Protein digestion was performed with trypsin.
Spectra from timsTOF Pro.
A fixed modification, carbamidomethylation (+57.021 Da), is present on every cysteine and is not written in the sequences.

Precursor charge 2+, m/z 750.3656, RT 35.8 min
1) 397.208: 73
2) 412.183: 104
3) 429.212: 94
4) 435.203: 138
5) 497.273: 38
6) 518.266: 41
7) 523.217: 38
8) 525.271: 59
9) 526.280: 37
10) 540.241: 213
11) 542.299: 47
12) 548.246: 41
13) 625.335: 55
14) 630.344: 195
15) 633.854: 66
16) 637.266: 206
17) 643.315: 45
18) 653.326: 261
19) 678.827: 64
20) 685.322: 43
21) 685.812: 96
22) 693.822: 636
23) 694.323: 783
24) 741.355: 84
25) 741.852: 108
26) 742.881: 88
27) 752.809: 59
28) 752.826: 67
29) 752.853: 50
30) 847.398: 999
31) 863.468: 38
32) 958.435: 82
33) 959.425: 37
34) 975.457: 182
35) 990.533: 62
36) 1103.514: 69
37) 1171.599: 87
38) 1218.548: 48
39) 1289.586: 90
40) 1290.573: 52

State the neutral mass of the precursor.
Neutral mass: 1498.717 Da; formula: (m/z − 1.00728) × 2.

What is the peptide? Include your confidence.
IPADQQPISDEMR
Match confidence: very high
Runners-up: none in contention

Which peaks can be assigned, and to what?
b4 397.21, int(PADQ) 412.18, y3 435.20, a5 497.27, b5 525.27, int(PADQQ) 540.24, a6 625.34, y5 637.27, b6 653.33, y12^2 693.82, y12^2 isotope 694.32, parent-H2O^2 741.36, parent-NH3^2 741.85, y7 847.40, b8 863.47, y8-NH3 958.44, y8 975.46, y9 1103.51, y10 1218.55, y11 1289.59

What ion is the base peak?
It is y7 at m/z 847.398: the last 7 residues (PISDEMR), charge 1+.

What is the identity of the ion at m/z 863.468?
Peak at m/z 863.468, assigned b8: the first 8 residues (IPADQQPI), charge 1+.